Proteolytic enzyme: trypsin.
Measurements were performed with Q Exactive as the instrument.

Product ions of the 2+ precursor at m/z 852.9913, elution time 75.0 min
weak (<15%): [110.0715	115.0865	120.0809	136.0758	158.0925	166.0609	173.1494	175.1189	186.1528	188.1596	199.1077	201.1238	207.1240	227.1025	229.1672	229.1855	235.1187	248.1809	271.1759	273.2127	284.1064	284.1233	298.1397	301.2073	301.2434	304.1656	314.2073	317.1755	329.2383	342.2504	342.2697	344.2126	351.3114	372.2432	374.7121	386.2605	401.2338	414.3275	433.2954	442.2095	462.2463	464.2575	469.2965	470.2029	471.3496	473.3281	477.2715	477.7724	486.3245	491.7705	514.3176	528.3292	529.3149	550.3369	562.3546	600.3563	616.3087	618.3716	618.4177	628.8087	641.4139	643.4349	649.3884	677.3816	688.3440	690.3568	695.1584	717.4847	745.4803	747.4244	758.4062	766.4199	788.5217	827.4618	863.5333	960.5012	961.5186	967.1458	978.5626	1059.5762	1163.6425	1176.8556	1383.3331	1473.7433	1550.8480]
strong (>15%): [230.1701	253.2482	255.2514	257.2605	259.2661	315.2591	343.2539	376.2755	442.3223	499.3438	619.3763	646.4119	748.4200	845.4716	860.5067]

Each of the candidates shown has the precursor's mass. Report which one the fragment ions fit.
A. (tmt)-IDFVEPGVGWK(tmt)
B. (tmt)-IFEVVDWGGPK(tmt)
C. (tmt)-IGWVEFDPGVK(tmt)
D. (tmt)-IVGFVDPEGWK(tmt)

Option D: (tmt)-IVGFVDPEGWK(tmt). The b and y ion matches total 4 for A, 4 for B, 3 for C and 13 for D.

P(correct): 99%
Interpreted peaks: 120.0809 F immonium; 230.1701 intact tag; 284.1233 internal PEG; 304.1656 internal VGF; 315.2591 a1; 343.2539 b1; 376.2755 y1; 414.3275 a2; 442.3223 b2; 470.2029 internal PEGW; 471.3496 a3; 499.3438 b3; 562.3546 y2; 618.4177 a4; 619.3763 y3; 646.4119 b4; 717.4847 a5; 745.4803 b5; 748.4200 y4; 827.4618 y5-H2O; 845.4716 y5; 860.5067 b6; 960.5012 y6; 1059.5762 y7